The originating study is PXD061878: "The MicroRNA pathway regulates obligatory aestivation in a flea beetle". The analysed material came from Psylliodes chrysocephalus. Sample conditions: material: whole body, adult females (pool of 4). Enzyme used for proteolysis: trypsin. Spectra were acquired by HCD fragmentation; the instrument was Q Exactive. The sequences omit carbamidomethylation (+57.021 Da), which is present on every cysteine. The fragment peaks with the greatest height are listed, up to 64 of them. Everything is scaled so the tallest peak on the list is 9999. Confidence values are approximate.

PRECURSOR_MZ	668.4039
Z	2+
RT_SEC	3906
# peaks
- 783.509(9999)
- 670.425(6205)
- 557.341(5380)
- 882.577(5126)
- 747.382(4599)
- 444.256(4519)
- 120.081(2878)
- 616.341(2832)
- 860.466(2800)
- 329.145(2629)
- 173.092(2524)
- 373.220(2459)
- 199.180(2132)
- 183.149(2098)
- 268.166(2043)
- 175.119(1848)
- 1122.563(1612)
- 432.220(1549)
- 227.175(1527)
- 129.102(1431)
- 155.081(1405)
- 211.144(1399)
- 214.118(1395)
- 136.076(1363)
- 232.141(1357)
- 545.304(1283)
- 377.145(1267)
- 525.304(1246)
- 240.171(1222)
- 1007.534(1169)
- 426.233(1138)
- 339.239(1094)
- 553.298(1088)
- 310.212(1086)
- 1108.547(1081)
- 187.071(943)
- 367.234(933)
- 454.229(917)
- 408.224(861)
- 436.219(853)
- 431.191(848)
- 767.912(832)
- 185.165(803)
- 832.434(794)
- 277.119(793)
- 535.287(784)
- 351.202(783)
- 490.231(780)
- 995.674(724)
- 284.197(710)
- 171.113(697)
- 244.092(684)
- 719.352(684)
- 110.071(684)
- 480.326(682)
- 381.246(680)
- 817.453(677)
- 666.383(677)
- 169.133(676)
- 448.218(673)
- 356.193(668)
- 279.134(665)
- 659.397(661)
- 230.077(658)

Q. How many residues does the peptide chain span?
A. It contains 13 residues.

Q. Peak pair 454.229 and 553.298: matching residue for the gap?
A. For a gap of 99.069, the match is valine (V), with residue mass 99.068.

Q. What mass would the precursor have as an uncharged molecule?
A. 1334.793 Da, where the mass equals 2 times (m/z − 1.00728).

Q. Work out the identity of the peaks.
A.
y1 175.119
y3 373.220
y4 444.256
y5 557.341
y6 670.425
y7 783.509
y8 882.577
b2 187.071
b3 244.092
b5 454.229
b6 553.298
b7 666.383
y3-NH3 356.193
b5-H2O 436.219
b6-H2O 535.287
a5 426.233
a6 525.304
p-H2O²⁺ 659.397
internal-GP 155.081
internal-PI-CO 183.149
internal-LI-CO 199.180
internal-PI 211.144
internal-LI 227.175
internal-GPI 268.166
internal-PIV 310.212
internal-GPIV 367.234

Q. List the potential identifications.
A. GEGPIVLILAPTR
How sure: 99%

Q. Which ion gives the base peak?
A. The signal at m/z 783.509 corresponds to y7, namely the last 7 residues (LILAPTR), charge 1+.

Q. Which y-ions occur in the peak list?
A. y1, y3, y4, y5, y6, y7 and y8.